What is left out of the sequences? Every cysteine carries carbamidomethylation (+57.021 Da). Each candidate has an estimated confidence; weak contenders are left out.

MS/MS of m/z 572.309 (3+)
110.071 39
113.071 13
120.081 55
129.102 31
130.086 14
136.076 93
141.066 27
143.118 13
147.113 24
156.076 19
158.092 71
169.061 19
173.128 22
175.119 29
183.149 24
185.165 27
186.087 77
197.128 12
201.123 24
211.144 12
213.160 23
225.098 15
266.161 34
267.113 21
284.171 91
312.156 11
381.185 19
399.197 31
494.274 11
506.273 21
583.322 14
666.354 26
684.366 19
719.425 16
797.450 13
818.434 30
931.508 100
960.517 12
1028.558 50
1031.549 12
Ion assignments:
* 136.076 = imm(Y)
* 284.171 = y(2)
* 186.087 = b(2)
* 158.092 = a(2)
* 110.071 = imm(H)
* 266.161 = y(2)-H2O
* 129.102 = y(1)-H2O
* 399.197 = y(3)
* 666.354 = b(7)-H2O
* 147.113 = y(1)
* 201.123 = IS internal
* 173.128 = IS-CO internal
* 684.366 = b(7)
* 169.061 = b(2)-NH3
* 381.185 = y(3)-H2O
* 225.098 = b(3)-H2O
* 583.322 = y(5)
* 130.086 = y(1)-NH3
* 797.450 = y(7)
* 1031.549 = b(10)
* 960.517 = y(8)
* 494.274 = y(4)-H2O
Rank 1: NAGQISLAYLTAIN(deam)HK - high
Modified residues: deamidation on N14 | Chemical formula: C76H123N21O24 | Monoisotopic mass: 1713.9050 Da | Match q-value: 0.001 | Neutral mass: 1713.905 Da | Order not fixed by the main ion series: N1-A2, G3-L7, A12-I13

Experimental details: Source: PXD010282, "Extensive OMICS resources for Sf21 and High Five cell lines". The study's record names Spodoptera frugiperda and Trichoplusia ni. Sample conditions: strain: Sf21; material: cells; extract: tryptic peptides, high pH reversed-phase prefractionated; method: MaxQuant Andromeda peak list, HCD FTMS. Protease for the digest: trypsin. Peaks come from MaxQuant's processed lists, in which most multiply charged fragments are given as 1+.